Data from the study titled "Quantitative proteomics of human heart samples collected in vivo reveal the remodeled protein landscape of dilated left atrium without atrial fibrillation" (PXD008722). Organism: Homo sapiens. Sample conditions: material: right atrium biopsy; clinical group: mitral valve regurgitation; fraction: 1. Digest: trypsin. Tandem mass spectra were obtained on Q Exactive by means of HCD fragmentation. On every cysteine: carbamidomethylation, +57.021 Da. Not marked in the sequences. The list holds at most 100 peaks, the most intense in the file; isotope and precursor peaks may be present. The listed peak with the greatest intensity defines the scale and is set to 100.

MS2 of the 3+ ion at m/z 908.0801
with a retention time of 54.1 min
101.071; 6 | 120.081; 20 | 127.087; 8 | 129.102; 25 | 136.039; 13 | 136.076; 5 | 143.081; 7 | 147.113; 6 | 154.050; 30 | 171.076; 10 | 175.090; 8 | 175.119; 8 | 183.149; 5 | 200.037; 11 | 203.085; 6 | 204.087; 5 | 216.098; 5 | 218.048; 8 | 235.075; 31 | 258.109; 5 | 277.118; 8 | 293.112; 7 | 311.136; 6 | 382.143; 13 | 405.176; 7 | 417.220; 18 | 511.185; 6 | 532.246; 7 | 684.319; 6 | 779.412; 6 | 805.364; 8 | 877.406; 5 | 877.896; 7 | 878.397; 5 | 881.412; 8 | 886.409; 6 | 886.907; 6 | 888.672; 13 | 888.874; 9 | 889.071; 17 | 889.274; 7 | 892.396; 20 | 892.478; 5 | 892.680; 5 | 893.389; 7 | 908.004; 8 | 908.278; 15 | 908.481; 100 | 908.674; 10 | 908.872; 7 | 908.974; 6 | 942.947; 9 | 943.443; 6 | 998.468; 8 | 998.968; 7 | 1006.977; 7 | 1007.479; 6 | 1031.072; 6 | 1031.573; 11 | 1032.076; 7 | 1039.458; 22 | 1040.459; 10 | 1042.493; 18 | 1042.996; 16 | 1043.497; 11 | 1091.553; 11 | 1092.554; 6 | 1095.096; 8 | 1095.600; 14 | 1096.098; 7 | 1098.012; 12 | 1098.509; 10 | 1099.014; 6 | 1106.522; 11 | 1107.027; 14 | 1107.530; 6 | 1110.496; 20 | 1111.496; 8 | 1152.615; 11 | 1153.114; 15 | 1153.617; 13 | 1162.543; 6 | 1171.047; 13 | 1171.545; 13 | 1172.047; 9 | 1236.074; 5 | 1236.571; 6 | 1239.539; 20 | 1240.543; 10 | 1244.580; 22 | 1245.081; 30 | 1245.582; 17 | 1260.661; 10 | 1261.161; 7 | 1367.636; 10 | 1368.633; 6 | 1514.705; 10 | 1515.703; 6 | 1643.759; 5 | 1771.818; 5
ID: SM[+15.9949]FEQAQIQEFKEAFSCIDQNR - confident, 99%
Mods: oxidation on M2 | Mass error: +0.8 ppm | Share of listed intensity explained: 55% | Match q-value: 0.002 | From protein: Myosin regulatory light chain 2, atrial isoform (MYL7, Q01449) | Taxon: Homo sapiens | Specificity: one end was not made by the enzyme
Matched peaks: 235.075: b2, 1245.081: y20++ isotope, 1039.458: y8, 1244.580: y20++, 892.396: y7, 1239.539: y10, 120.081: imm F, 1110.496: y9, 417.220: y3, 1042.493: y17++, 1245.582: y20++ 2nd isotope, 1042.996: y17++ isotope, 1107.027: y18++ isotope, 1171.545: y19++ isotope, 1171.047: y19++, 382.143: b3, 1098.012: y18-NH3++, 1106.522: y18++, 1043.497: y17++ 2nd isotope, 1040.459: y8 isotope, 171.076: b2-CH4SO, 1098.509: y18-NH3++ isotope, 1367.636: y11, 1514.705: y12, 1240.543: y10 isotope, 942.947: y15++, 1172.047: y19++ 2nd isotope, 998.468: y16-NH3++, 277.118: internal-FE, 1111.496: y9 isotope, 175.119: y1, 805.364: y6, 1006.977: y16++, 998.968: y16-NH3++ isotope, 532.246: y4, 877.896: y14-NH3++, 405.176: internal-FEQ, 1515.703: y12 isotope, 1107.530: y18++ 2nd isotope, 1162.543: y19-NH3++, 1236.571: y20-NH3++ isotope, 511.185: b4, 684.319: y11++, 886.907: y14++ isotope, 943.443: y15++ isotope, 1007.479: y16++ isotope, 1368.633: y11 isotope, 1099.014: y18-NH3++ 2nd isotope, 886.409: y14++, 101.071: imm Q, 1236.074: y20-NH3++, 1771.818: y14, 258.109: internal-EQ, 877.406: y14-H2O++, 1643.759: y13, 878.397: y14-NH3++ isotope